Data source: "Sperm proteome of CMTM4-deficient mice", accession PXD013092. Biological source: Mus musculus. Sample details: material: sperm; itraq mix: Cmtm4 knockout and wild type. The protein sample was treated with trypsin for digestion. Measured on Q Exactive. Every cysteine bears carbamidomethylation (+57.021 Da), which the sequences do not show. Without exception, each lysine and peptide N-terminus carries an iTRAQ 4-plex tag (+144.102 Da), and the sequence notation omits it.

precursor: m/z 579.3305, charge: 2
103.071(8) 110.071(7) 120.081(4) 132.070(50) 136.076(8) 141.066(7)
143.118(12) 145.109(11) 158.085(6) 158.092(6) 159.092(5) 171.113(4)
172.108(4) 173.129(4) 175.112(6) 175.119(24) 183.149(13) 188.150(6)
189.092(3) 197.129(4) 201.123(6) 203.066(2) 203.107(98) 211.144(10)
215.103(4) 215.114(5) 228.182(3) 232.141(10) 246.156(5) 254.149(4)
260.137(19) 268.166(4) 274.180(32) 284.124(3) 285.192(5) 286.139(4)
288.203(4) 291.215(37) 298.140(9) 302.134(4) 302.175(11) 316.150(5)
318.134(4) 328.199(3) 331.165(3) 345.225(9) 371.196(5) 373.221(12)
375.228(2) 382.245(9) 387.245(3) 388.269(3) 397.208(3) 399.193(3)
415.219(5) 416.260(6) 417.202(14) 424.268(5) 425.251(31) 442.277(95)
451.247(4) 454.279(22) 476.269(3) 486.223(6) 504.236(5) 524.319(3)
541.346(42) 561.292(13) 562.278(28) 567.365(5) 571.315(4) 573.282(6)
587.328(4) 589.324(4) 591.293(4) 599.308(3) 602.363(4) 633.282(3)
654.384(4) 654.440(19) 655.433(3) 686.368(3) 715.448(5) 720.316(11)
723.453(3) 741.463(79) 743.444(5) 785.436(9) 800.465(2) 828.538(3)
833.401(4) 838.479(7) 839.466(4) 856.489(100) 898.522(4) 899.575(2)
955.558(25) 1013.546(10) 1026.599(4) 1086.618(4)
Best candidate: DIMSIYK, probability 90%
Mods: only the fixed ones
Monoisotopic mass: 1156.6406 Da
Bonds covered: 5 of 6
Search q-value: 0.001
Protein: Ubiquitin-conjugating enzyme E2 Z (Ube2z, Q3UE37)
Taxon: Mus musculus
Observed mass: 1156.646 Da
Order not fixed by the main ion series: M3-S4
Annotated peaks:
m/z 136.076: imm(Y)
m/z 145.109: whole tag
m/z 232.141: a1
m/z 260.137: b1
m/z 291.215: y1
m/z 345.225: a2
m/z 373.221: b2
m/z 454.279: y2
m/z 476.269: a3
m/z 567.365: y3
m/z 573.282: b4-H2O
m/z 591.293: b4
m/z 686.368: b5-H2O
m/z 785.436: y5
m/z 898.522: y6